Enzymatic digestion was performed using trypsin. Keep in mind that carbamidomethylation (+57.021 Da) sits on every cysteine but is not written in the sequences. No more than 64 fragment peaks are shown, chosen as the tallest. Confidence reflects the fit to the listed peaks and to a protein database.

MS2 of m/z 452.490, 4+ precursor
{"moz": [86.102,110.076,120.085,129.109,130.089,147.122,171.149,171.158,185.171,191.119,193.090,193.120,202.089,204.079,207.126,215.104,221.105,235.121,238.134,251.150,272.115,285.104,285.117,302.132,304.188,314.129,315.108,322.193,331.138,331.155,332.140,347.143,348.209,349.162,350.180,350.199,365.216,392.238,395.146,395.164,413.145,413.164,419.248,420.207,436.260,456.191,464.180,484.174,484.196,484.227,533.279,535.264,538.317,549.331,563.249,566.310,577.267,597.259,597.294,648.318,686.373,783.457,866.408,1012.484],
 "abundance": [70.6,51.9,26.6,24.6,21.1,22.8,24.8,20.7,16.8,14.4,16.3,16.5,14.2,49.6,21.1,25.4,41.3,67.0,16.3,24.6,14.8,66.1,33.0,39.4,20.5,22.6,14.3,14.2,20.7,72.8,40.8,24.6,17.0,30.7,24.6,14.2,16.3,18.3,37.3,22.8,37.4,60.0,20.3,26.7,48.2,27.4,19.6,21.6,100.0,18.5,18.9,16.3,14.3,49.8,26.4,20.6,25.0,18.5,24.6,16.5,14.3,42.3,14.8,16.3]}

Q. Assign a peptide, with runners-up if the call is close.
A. HM(ox)QALVVDNPHLAFAK (confidence 99%)

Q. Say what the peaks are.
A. a1 at 110.076 | imm(F) at 120.085 | y1-NH3 at 130.089 | b2-CH4SO at 221.105 | b2 at 285.104 | int(HLA) at 322.193 | int(M(ox)QA) at 347.143 | int(PHL) at 348.209 | b3-CH4SO at 349.162 | y3 at 365.216 | y7^2 at 392.238 | b3-H2O at 395.146 | b3 at 413.164 | y4-NH3 at 419.248 | b11^3 at 420.207 | y4 at 436.260 | b4 at 484.196 | b5-CH4SO at 533.279 | y5 at 549.331 | int(PHLAF) at 566.310 | b5 at 597.294 | y6 at 686.373 | y7 at 783.457 | y9 at 1012.484

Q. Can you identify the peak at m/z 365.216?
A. The ion y3 gives the peak at m/z 365.216; it corresponds to the last 3 residues (FAK), charge 1+.